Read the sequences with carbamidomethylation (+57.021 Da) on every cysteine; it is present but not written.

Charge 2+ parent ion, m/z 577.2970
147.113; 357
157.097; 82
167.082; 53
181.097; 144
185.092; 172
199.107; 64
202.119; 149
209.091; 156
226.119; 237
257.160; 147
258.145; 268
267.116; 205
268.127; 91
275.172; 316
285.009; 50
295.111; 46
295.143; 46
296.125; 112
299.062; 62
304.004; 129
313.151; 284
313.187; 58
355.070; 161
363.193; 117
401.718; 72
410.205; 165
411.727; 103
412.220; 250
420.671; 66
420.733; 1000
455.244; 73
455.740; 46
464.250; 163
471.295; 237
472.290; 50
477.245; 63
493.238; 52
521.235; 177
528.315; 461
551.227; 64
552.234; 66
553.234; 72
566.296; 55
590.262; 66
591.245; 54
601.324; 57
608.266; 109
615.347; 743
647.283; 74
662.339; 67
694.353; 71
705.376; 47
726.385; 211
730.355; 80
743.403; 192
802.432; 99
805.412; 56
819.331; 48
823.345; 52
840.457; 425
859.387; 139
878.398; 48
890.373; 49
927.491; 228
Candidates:
  EPSPQSGPVQK (very strong)
Elemental formula: C49H80N14O18 | Bond coverage: 8 of 10 | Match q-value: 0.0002 | Organism: Bos taurus
Assigned peaks: {"147.113": "y1", "275.172": "y2", "471.295": "y4", "528.315": "y5", "615.347": "y6", "743.403": "y7", "840.457": "y8", "420.733": "y8^2", "927.491": "y9", "464.250": "y9^2", "257.160": "y2-18", "258.145": "y2-17", "726.385": "y7-17", "411.727": "y8-18^2", "412.220": "y8-17^2", "455.244": "y9-18^2", "455.740": "y9-17^2", "209.091": "b2-18", "296.125": "b3-18", "521.235": "b5-18", "608.266": "b6-18", "199.107": "a2", "157.097": "int(PS-28)", "167.082": "int(PS-18)", "185.092": "int(PS)", "226.119": "int(PQ)", "295.143": "int(SPQ-18)", "313.151": "int(SPQ)", "410.205": "int(PSPQ)", "566.296": "int(PQSGPV)"}

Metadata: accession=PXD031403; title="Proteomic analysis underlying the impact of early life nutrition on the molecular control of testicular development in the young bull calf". Species sampled: Bos taurus. The sample: material: testes parenchyma. Protease: trypsin. Acquired on Q Exactive with HCD.